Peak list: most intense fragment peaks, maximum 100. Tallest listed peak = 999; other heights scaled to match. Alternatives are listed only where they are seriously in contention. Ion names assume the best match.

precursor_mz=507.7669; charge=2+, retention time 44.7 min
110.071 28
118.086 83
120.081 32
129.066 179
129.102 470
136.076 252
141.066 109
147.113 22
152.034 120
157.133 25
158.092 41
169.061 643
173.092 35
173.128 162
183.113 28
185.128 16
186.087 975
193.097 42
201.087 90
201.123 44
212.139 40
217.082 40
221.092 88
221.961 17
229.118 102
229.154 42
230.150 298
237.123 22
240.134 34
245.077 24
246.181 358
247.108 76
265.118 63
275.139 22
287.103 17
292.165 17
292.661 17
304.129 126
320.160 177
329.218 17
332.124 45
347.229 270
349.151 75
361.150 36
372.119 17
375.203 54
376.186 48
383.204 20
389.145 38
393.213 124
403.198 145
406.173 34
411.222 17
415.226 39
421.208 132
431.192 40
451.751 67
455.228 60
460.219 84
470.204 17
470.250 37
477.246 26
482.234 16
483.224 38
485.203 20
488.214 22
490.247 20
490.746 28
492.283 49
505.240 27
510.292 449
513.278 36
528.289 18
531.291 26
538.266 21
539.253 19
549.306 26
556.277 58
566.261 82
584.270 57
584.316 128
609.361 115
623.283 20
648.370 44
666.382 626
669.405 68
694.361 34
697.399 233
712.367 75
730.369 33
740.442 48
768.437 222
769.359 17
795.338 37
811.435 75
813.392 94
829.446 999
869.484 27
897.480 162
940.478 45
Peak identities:
  118.086 y1
  246.181 y2
  347.229 y3
  510.292 y4
  609.361 y5
  666.382 y6
  829.446 y7
  415.226 y7 2+
  186.087 b2
  349.151 b3
  406.173 b4
  505.240 b5
  769.359 b7
  229.154 y2-NH3
  329.218 y3-H2O
  492.283 y4-H2O
  648.370 y6-H2O
  811.435 y7-H2O
  940.478 y8-NH3
  470.250 y8-H2O 2+
  169.061 b2-NH3
  332.124 b3-NH3
  389.145 b4-NH3
  488.214 b5-NH3
  158.092 a2
  477.246 a5
  193.097 int YG-CO
  212.139 int TK-H2O
  221.092 int YG
  230.150 int TK
  237.123 int YT-CO
  247.108 int YT-H2O
  265.118 int YT
  320.160 int YGV
  375.203 int YTK-H2O
  393.213 int YTK
  421.208 int GVYT
  483.224 int YGVY
  136.076 imm(Y)
Best candidate: GQYGVYTKV
How sure: near certain, 99%
Mods: none
Chemical formula: C47H71N11O14
Mass error: +1.0 ppm
Matched intensity: 63%
Cleavages seen: 7 of 8
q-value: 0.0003
Source protein: Mannan-binding lectin serine protease 2 (MASP2, O00187)
Location: 664-672
Species: Homo sapiens
Measured neutral mass: 1013.519 Da
Stretches of unproven order: G1-Q2
Apparently also in the isolation window: RLQDAIAKV (2+), giving b4 513.278, b5 584.316, b6 697.399, b7 768.437

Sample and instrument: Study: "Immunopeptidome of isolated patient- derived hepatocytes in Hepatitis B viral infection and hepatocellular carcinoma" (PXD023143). The sample was taken from Homo sapiens. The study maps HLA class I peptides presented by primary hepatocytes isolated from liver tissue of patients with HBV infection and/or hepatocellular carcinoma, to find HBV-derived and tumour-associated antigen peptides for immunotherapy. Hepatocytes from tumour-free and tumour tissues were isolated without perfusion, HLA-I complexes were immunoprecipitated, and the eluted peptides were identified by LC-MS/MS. Sample conditions: extract: HLA-I bound peptides (immunoprecipitation). No digest: the peptides were measured without adding a protease. MS2 spectra: HCD, acquired on Orbitrap Fusion Lumos.